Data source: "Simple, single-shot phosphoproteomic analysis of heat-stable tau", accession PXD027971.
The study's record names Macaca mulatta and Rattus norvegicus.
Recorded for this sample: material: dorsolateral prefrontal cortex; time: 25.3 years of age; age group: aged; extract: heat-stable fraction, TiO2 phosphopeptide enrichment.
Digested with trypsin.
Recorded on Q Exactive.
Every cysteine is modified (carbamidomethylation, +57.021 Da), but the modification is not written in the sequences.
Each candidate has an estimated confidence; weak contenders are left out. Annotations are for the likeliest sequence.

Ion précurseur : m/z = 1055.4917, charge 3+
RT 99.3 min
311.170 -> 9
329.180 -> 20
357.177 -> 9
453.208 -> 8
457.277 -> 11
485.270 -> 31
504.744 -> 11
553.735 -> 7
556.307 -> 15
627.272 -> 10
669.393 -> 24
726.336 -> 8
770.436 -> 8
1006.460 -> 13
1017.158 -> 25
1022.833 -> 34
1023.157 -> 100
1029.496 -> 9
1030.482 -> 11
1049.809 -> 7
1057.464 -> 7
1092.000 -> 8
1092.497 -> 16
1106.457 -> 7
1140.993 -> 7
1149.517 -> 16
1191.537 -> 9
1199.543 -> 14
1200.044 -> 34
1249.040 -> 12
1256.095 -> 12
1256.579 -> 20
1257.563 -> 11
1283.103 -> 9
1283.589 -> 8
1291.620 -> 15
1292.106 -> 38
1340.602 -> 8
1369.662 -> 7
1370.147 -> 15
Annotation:
311.170,b3-H2O
329.180,b3
357.177,int(AEGV)
453.208,y3
457.277,a5
485.270,b5
504.744,y9-H3PO4 2+
553.735,y9 2+
556.307,b6
627.272,y5
669.393,b7
726.336,y6
770.436,b8
1022.833,precursor-H3PO4 3+
1049.809,precursor-NH3 3+
1092.000,y22-H3PO4 2+
1092.497,y22-H3PO4 2+ M+1
1106.457,y9
1140.993,y22 2+
1199.543,y24-H3PO4 2+
1200.044,y24-H3PO4 2+ M+1
1256.095,y25-H3PO4 2+
1291.620,y26-H3PO4 2+
1340.602,y26 2+
1369.662,y28-H3PO4 2+
Match: KAEGVALTNATGAVESTSQAGDRGS[+79.9663]VSSYDR
Confidence: very likely
Could also be: none found
Molecular formula: C125H207N40O54P; Theoretical neutral mass: 3163.4419 Da; Matched intensity: 53%; Cleavages seen: 10 of 30; From protein: Protein kinase C and casein kinase substrate in neurons protein 1 (PACSIN1, G7MRS0); Species: Macaca mulatta; Order not shown by the fragments: K1-E3, G4-V5, A10-D22, R23-S25, Y29-R31